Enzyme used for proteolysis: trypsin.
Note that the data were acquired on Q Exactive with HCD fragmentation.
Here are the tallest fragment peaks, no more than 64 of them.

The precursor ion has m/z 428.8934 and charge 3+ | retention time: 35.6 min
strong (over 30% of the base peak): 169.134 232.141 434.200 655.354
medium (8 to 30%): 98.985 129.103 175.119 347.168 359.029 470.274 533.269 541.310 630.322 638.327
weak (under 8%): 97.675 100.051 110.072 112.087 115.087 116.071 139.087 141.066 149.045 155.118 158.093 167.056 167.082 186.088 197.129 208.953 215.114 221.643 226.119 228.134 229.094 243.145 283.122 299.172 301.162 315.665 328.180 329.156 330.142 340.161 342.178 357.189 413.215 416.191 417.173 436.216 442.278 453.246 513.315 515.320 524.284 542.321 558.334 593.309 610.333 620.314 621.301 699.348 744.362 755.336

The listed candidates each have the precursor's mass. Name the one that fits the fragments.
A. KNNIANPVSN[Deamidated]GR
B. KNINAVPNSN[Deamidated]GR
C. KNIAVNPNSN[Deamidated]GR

Candidate A, KNNIANPVSN[Deamidated]GR. Number of matched b and y ions: 14 for A, 8 for B and 5 for C.

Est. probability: 99%
Fragment annotation: 434.200 (y4); 232.141 (y2); 655.354 (b6); 169.134 (internal PV-CO); 638.327 (b6-NH3); 470.274 (b4); 541.310 (b5); 630.322 (y6); 347.168 (y3); 533.269 (y5); 175.119 (y1); 357.189 (b3); 315.665 (y6++); 197.129 (internal PV); 453.246 (b4-NH3); 186.088 (internal AN); 417.173 (y4-NH3); 158.093 (y1-NH3); 524.284 (b5-NH3); 342.178 (internal NNI); 416.191 (y4-H2O); 215.114 (y2-NH3); 442.278 (a4); 229.094 (internal NN); 340.161 (b3-NH3); 329.156 (y3-H2O); 330.142 (y3-NH3); 112.087 (Imm-R-NH3); 413.215 (internal NNIA); 243.145 (b2); 299.172 (internal NIA); 513.315 (a5); 744.362 (y7); 328.180 (b6++); 226.119 (b2-NH3); 228.134 (internal NI)